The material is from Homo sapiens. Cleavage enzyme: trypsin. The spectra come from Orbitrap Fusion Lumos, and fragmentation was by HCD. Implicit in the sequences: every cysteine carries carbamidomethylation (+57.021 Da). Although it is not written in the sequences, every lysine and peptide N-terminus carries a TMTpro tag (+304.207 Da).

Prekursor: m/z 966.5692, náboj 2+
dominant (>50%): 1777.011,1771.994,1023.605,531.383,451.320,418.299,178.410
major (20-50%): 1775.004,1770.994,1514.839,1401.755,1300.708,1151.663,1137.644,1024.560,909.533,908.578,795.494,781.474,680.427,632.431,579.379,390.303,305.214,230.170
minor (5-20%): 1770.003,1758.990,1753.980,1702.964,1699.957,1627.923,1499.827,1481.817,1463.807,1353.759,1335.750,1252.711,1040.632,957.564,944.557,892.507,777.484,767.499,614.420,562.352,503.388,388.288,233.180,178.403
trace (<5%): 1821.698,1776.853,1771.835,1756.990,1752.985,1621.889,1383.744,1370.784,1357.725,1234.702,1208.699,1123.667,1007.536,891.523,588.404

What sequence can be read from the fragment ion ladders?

The precursor ion (m/z 966.5692, charge 2+) has a neutral mass of 1931.124 Da.

The y-ion series, read from the C-terminus, with a start of 19.018 (water plus a proton):
y1 451.320: +432.302 = K(+304.21)
y2 579.379: +128.059 = Q
y3 680.427: +101.048 = T
y4 781.474: +101.047 = T
y5 909.533: +128.059 = Q
y6 1024.560: +115.027 = D
y7 1137.644: +113.084 = L/I
y8 1300.708: +163.064 = Y
y9 1401.755: +101.047 = T
y10 1514.839: +113.084 = L/I
What is left from the last y ion to MH+: 417.29 = L/I with the terminal +304.21

b ions in order from the N-terminus, measured from a proton (1.007):
b1 418.299: +417.292 = L/I with the terminal +304.21
b2 531.383: +113.084 = L/I
b3 632.431: +101.048 = T
b4 795.494: +163.063 = Y
b5 908.578: +113.084 = L/I
b6 1023.605: +115.027 = D
b7 1151.663: +128.058 = Q
b8 1252.711: +101.048 = T
b9 1353.759: +101.048 = T
b10 1481.817: +128.058 = Q
Gap between the last b ion and the whole peptide (MH+, less water): 432.30 = K(+304.21)

Matched peptide: LITYLDQTTQK. Calculated mass: 1931.122 Da. Caveat: nothing in these steps tells L from I.

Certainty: confident
Fragment matches:
  305.214 cleaved tag
  390.303 a1
  418.299 b1
  451.320 y1
  503.388 a2
  531.383 b2
  562.352 y2-NH3
  579.379 y2
  614.420 b3-H2O
  632.431 b3
  680.427 y3
  767.499 a4
  777.484 b4-H2O
  781.474 y4
  795.494 b4
  891.523 y5-H2O
  892.507 y5-NH3
  908.578 b5
  909.533 y5
  957.564 precursor-H2O^2
  1007.536 y6-NH3
  1023.605 b6
  1024.560 y6
  1123.667 a7
  1137.644 y7
  1151.663 b7
  1234.702 b8-H2O
  1252.711 b8
  1300.708 y8
  1335.750 b9-H2O
  1353.759 b9
  1383.744 y9-H2O
  1401.755 y9
  1463.807 b10-H2O
  1481.817 b10
  1514.839 y10